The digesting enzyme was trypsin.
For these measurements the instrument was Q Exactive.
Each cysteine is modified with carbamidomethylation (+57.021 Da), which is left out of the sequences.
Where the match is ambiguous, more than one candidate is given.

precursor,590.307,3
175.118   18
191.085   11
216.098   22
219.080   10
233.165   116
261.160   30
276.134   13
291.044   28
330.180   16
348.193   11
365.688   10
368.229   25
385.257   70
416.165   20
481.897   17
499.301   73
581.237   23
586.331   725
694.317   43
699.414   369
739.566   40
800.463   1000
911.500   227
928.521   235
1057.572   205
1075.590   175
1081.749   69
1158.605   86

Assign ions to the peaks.
175.118: y1 +R
385.257: y3 +PL
499.301: y4 +N
586.331: y5 +S
699.414: y6 +I
800.463: y7 +T
928.521: y8 +Q
1075.590: y9 +F
261.160: b2 +FI
348.193: b3 +S
694.317: b6 +MSQ
368.229: y3-NH3
911.500: y8-NH3
1057.572: y9-H2O
330.180: b3-H2O
233.165: a2
191.085: int SM-CO
216.098: int SQ
219.080: int SM
276.134: int QF

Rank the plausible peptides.
FISMSQFQTISNPLR
Match confidence: high
Other possibilities: none in contention

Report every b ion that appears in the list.
b2, b3 and b6.

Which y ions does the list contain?
y1, y3, y4, y5, y6, y7, y8 and y9.